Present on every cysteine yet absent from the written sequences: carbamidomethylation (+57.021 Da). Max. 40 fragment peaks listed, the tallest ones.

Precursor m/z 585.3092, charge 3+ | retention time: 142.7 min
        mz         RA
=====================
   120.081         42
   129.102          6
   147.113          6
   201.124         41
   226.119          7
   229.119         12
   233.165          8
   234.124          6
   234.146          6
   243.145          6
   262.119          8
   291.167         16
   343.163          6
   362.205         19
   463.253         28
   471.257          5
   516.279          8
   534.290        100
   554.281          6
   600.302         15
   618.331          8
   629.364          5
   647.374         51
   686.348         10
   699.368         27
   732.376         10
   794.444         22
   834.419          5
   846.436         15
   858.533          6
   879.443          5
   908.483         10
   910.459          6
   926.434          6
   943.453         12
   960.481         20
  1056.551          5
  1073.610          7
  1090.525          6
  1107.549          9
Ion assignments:
120.081 immonium F
129.102 y1-H2O
147.113 y1
201.124 a2
229.119 b2
234.124 internal-FN-CO
234.146 y2
243.145 internal-NK
262.119 internal-FN
291.167 y3
343.163 b3
362.205 y4
463.253 y5
471.257 b4
516.279 y6-H2O
534.290 y6
554.281 b9++
600.302 b5
629.364 y7-H2O
647.374 y7
699.368 b6
732.376 b13++
794.444 y8
846.436 b7
908.483 y9
943.453 b8-NH3
960.481 b8
1090.525 b9-NH3
1107.549 b9
Top candidate: DLNKEVFNFLATAGSK
Reliability: confident, 99%
Mass error: +0.6 ppm
Intensity explained: 88%
Cleavages seen: 14 of 15
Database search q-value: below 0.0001
Protein: Probable aconitate hydratase, mitochondrial (aco-2, P34455)
Location: 142-157
Neutral mass: 1752.906 Da
Order not shown by the fragments: D1-L2

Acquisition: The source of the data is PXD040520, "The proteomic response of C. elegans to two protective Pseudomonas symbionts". Material from Caenorhabditis elegans was analysed. Conditions of this sample: material: whole body; genotype: wild type; treatment: Pseudomonas lurida MYb11; time: 12 h post L4 (young adult); medium: peptone-free medium plates. Proteins were cut into peptides with trypsin. Instrument = Orbitrap Fusion Lumos; fragmentation = HCD.